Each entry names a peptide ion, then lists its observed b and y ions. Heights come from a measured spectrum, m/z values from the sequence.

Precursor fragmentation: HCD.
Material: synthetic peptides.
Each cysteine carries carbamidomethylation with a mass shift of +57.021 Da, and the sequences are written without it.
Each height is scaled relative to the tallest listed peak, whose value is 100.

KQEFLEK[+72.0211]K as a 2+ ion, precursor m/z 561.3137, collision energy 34
147.113 53 y1+
257.161 23 b2+
347.229 100 y2+
386.203 9 b3+
476.271 27 y3+
488.261 11 b7++
533.272 3 b4+
589.356 31 y4+
736.424 40 y5+
775.398 22 b6+
865.467 77 y6+
975.515 22 b7+
993.525 53 y7+

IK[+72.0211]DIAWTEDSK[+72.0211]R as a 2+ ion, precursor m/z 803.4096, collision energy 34
175.119 32 y1+
314.207 37 b2+
375.235 4 y2+
429.234 94 b3+
462.267 36 y3+
542.318 6 b4+
577.294 12 y4+
706.337 12 y5+
799.435 4 b6+
807.384 59 y6+
993.464 78 y7+
1064.501 96 y8+
1177.585 36 y9+
1292.612 100 y10+
1492.728 6 y11+

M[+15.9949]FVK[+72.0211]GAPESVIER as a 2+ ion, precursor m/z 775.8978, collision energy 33
175.119 11 y1+
295.111 41 b2+
304.162 3 y2+
394.180 55 b3+
415.224 1 y7++
417.246 4 y3+
516.314 4 y4+
579.312 2 y10++
594.296 3 b4+
603.346 9 y5+
628.846 1 y11++
651.317 2 b5+
722.354 2 b6+
732.389 2 y6+
829.441 68 y7+
900.479 16 y8+
957.500 100 y9+
1157.616 84 y10+
1256.684 27 y11+
1403.753 3 y12+

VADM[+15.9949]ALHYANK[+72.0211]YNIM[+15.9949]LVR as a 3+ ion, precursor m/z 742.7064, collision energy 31
171.113 56 b2+
175.119 100 y1+
274.187 19 y2+
286.140 21 b3+
324.199 8 y5++
381.221 1 y6++
387.271 16 y3+
433.175 1 b4+
459.213 15 b8++
462.752 9 y7++
504.212 13 b5+
534.307 23 y4+
551.753 4 b10++
617.296 19 b6+
647.391 42 y5+
651.811 29 b11++
736.882 2 y11++
754.355 12 b7+
761.434 59 y6+
790.364 15 b13++
805.411 45 y12++
861.953 1 y13++
897.472 11 y14++
917.419 4 b8+
924.497 53 y7+
970.990 6 y15++
988.456 7 b9+
1028.503 40 y16++
1064.022 1 y17++
1102.499 17 b10+
1124.613 5 y8+
1302.615 17 b11+
1309.693 2 y10+
1465.678 3 b12+
1472.757 7 y11+

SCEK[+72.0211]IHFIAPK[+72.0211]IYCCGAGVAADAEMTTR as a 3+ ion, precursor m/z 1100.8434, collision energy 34
175.119 28 y1+
276.167 6 y2+
377.214 8 y3+
508.255 19 y4+
637.297 9 y5+
708.334 52 y6+
823.361 18 y7+
894.399 40 y8+
965.436 100 y9+
1023.458 41 y18++
1064.504 23 y10+
1121.526 80 y11+
1192.563 20 y12+
1249.584 48 y13+

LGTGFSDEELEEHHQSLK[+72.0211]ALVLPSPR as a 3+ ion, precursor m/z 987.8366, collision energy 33
171.113 37 b2+
175.119 54 y1+
272.172 25 y2+
456.257 96 y4+
569.341 84 y5+
668.409 58 y6+
759.444 37 y13++
781.493 38 y7+
827.973 41 y14++
852.530 95 y8+
957.016 28 y16++
1013.558 59 y17++
1052.646 64 y9+
1078.079 25 y18++
1091.008 21 b19++
1142.600 38 y19++
1165.730 36 y10+
1200.114 31 y20++
1243.630 84 y21++
1252.762 100 y11+
1253.627 22 b22++
1345.669 31 b24++
1345.675 31 y23++
1380.821 76 y12+
1517.880 43 y13+

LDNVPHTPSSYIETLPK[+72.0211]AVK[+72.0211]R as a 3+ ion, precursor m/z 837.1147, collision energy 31
175.119 25 y1+
229.118 10 b2+
343.161 5 b3+
373.232 3 y5++
375.235 3 y2+
389.198 1 b7++
421.758 68 y6++
442.230 6 b4+
474.303 8 y3+
478.300 7 y7++
481.241 1 b9++
524.757 2 b10++
545.341 9 y4+
593.346 5 y9++
606.288 5 b11++
676.341 2 b6+
745.457 6 y5+
777.389 10 b7+
842.509 100 y6+
874.442 1 b8+
955.594 14 y7+
961.474 8 b9+
983.002 3 b17++
1018.520 4 b18++
1034.557 1 y17++
1048.506 4 b10+
1056.641 4 y8+
1185.684 7 y9+
1198.626 1 y20++
1211.569 12 b11+
1324.653 7 b12+
1453.696 1 b13+
1554.743 2 b14+